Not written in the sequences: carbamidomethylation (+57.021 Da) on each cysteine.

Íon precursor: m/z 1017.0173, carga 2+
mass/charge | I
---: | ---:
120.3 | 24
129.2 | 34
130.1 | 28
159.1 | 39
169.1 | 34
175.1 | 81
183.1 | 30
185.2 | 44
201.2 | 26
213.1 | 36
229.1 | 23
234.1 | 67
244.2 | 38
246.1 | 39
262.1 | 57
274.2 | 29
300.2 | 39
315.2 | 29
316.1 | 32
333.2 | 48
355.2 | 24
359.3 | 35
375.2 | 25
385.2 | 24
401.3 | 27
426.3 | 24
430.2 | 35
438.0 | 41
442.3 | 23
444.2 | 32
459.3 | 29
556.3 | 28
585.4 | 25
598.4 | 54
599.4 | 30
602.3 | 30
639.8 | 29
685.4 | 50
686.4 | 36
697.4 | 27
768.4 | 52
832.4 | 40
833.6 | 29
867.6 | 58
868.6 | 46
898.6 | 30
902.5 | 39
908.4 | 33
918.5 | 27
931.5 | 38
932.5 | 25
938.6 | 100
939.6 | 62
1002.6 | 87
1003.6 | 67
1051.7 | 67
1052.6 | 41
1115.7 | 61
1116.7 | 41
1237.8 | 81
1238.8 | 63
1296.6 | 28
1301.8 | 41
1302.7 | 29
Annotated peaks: 175.1: y1 | 246.1: y2 | 359.3: y3 | 430.2: y4 | 598.4: y6 | 685.4: y7 | 832.4: y8 | 931.5: y9 | 1002.6: y10 | 1115.7: y11 | 1301.8: y12 | 262.1: b2 | 333.2: b3 | 918.5: b9 | 229.1: y2-NH3 | 244.2: b2-H2O | 315.2: b3-H2O | 316.1: b3-NH3 | 602.3: b7-NH3 | 234.1: a2 | 120.3: immonium F | 159.1: immonium W | 932.5: y9 M+1 | 1003.6: y10 M+1 | 1116.7: y11 M+1 | 1302.7: y12 M+1
ID: NFAGDGGLWLAVM(ox)SPAALAR (confident)
Calculated mass: 2032.0200 Da
Error: +0.0 ppm
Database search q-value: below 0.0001
Measured neutral mass: 2032.020 Da
Stretches of unproven order: N1-F2, G4-L8, P15-A16

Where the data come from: The sample originates from Mycolicibacterium smegmatis. Conditions of this sample: material: whole cells; medium: Middlebrook 7H9; time: mid-exponential phase (OD600 0.8); genotype: wild type. Proteins were cut into peptides with trypsin. The spectra were recorded on Orbitrap Fusion. Expect fragment mass errors of up to 0.5 m/z.